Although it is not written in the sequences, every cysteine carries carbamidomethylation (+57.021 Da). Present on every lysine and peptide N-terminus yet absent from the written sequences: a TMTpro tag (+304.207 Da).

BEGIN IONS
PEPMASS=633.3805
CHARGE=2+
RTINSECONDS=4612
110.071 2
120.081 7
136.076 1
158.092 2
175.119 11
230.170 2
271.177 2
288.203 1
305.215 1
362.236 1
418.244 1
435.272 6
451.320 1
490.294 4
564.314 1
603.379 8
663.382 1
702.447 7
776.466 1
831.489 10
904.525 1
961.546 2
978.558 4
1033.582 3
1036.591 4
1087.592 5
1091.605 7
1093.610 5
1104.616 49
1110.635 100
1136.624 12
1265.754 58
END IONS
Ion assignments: y1 +R at 175.12; y2 +L at 288.20; y3 +F at 435.27; y4 +E at 564.31; y5 +V at 663.38; y6 +L at 776.47; y7 +Q at 904.53; b1 +G at 362.24; b2 +Q at 490.29; b3 +L at 603.38; b4 +V at 702.45; b5 +E at 831.49; b6 +F at 978.56; y1-NH3 at 158.09; y2-NH3 at 271.18; y3-NH3 at 418.24; precursor at 1265.75; immonium F at 120.08; whole tag at 305.22
Ranking:
1. GQLVEFLR	99%
Modifications: only the fixed ones; Chemical formula: C52[13C]7H97N13[15N]2O15; Monoisotopic mass: 1264.7464 Da; Precursor error: +0.0 ppm; Matched intensity: 40%; Bond coverage: 7 of 7; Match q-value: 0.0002

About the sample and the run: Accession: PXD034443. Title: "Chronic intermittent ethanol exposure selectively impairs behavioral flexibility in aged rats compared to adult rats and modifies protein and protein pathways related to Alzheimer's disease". Organism: Rattus norvegicus. The sample: material: hippocampus; time: young adult (8 weeks old at start); tmt mix: ethanol gavage and water gavage rats; fraction: 10. Proteolytic enzyme: trypsin. Measured on Q Exactive HF.